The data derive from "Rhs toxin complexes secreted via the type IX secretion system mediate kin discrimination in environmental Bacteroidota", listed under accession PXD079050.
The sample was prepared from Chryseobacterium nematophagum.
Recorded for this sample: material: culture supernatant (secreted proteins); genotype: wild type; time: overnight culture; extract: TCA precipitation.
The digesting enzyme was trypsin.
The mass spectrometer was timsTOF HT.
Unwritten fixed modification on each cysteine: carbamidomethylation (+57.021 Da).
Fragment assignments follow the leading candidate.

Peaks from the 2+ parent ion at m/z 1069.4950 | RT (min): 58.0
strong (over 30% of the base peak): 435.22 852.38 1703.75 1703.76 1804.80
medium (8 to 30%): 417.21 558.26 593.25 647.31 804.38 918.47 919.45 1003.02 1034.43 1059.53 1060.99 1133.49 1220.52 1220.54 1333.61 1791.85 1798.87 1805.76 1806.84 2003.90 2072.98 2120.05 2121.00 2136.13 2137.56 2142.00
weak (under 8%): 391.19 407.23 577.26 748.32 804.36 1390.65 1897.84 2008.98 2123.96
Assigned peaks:
407.23,a4
417.21,b4-H2O
435.22,b4
577.26,y4
647.31,b6
852.38,y14^2
918.47,b9
1034.43,y7
1060.99,p-NH3^2
1133.49,y8
1220.52,y9
1333.61,y10
1390.65,y11
1703.76,y14
1804.80,y15
Ranked matches:
- FSVTPDTGISVM[Oxidation]YFDEWK (98%)
Chemical formula: C99H140N20O31S; Precursor error: +1.9 ppm; Matched intensity: 47%; Bonds covered: 9 of 17; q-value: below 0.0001; Protein: T9SS C-terminal target domain-containing protein (D1632_16740, A0A3M7L8S5); Position in protein: 124-141; Neutral mass: 2136.975 Da; Order taken from the database: F1-V3, P5-D6, M12-F14, D15-K18